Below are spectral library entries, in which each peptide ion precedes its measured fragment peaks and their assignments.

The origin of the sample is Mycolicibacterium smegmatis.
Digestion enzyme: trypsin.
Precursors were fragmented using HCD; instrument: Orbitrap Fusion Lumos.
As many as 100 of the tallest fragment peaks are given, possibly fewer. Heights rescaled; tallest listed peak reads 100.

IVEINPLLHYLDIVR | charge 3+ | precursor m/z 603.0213
154.824 11
172.968 12
178.222 100
185.164 60 a2
213.158 22 b2
229.117 17 int(VE)
325.188 15 int(INP)
332.130 16
354.802 15
387.269 16 y3
415.162 35
542.784 15
619.863 84 y10++
665.029 15
676.880 16 y11++
677.386 19 y11++ M+1
733.426 15 y12++
733.929 19 y12++ M+1
788.942 39 y13-H2O++
797.949 42 y13++
915.501 53 y7
1028.587 22 y8
1141.658 16 y9
1238.712 18 y10
P(correct): 99%

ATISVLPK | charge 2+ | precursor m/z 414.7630
90.059 2
91.057 9
93.671 2
100.075 13
120.080 17
145.097 25 a2
173.091 18 b2
178.211 11
187.143 18
201.122 10 int(IS)
226.154 16 y2-H2O
244.165 100 y2
268.164 9 b3-H2O
282.180 12 int(ISV-H2O)
300.191 7 int(ISV)
326.965 6
327.656 4
344.975 47
357.248 13 y3
358.178 6
456.317 6 y4
529.338 5
543.348 42 y5
656.432 21 y6
668.068 4
686.418 8
746.095 4
P(correct): 99%